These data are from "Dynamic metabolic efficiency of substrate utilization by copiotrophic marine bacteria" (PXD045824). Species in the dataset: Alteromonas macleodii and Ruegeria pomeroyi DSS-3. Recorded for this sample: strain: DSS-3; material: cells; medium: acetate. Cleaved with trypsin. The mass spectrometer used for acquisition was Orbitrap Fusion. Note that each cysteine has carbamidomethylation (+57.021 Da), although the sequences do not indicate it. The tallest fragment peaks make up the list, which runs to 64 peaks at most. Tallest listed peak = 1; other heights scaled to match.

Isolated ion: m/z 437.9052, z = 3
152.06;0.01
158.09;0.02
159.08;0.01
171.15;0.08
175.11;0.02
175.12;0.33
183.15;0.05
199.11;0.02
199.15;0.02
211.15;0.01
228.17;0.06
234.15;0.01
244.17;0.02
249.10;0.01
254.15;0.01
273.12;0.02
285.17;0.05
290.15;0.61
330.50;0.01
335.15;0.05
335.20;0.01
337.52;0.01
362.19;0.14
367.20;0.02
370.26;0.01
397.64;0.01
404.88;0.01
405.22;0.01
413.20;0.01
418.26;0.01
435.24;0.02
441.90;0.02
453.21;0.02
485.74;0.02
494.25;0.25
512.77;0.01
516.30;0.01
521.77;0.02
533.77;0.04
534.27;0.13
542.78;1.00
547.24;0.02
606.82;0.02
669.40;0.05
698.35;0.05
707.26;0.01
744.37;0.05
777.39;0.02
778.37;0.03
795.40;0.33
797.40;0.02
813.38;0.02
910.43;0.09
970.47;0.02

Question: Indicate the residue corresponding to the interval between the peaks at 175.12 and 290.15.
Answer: The two peaks differ by 115.03; this matches aspartate (D), residue mass 115.03.

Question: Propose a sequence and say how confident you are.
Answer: VKPPLRSEDDR, probability 99%

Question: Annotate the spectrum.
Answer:
158.09 → y1-NH3
175.12 → y1
211.15 → b2-NH3
228.17 → b2
273.12 → y2-NH3
290.15 → y2
362.19 → y9+++
404.88 → y10+++
405.22 → y10+++ isotope
485.74 → y8-NH3++
494.25 → y8++
533.77 → y9-H2O++
534.27 → y9-NH3++
542.78 → y9++
606.82 → y10++
698.35 → int(PLRSED)
970.47 → y8-NH3